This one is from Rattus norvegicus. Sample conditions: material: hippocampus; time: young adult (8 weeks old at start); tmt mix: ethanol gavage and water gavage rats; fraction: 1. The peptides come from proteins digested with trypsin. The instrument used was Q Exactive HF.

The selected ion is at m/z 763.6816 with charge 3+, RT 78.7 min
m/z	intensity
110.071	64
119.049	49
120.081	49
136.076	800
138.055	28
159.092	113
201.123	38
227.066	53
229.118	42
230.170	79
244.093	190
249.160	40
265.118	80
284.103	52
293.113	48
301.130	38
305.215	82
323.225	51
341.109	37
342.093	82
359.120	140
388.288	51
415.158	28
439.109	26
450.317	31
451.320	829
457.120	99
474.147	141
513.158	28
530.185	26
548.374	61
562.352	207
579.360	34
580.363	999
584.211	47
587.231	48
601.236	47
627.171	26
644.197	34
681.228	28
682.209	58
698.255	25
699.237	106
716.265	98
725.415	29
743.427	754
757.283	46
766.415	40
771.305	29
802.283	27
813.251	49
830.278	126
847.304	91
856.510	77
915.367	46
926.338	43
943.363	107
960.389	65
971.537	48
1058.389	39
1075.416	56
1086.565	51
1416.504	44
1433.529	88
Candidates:
#1 WNGNEDMIDQDDLYEK[+304.2071] | confident, 99%
Formula: C92[13C]7H146N22[15N]2O36S; Monoisotopic mass: 2288.0228 Da; Matched intensity: 81%; Organism: Rattus norvegicus
Annotation:
- 136.076: immonium Y
- 159.092: immonium W
- 201.123: int ID-CO
- 229.118: int ID
- 244.093: int NE
- 265.118: int YE-CO
- 284.103: b2-NH3
- 293.113: int YE
- 301.130: b2
- 305.215: intact tag
- 341.109: int NED-H2O
- 359.120: int NED
- 415.158: int NGNE
- 451.320: y1
- 474.147: int DQDD
- 562.352: y2-H2O
- 580.363: y2
- 584.211: b5-NH3
- 601.236: b5
- 698.255: b6-H2O
- 699.237: b6-NH3
- 716.265: b6
- 725.415: y3-H2O
- 743.427: y3
- 830.278: b7-NH3
- 847.304: b7
- 856.510: y4
- 943.363: b8-NH3
- 960.389: b8
- 971.537: y5
- 1058.389: b9-NH3
- 1075.416: b9
- 1086.565: y6
- 1416.504: b12-NH3
- 1433.529: b12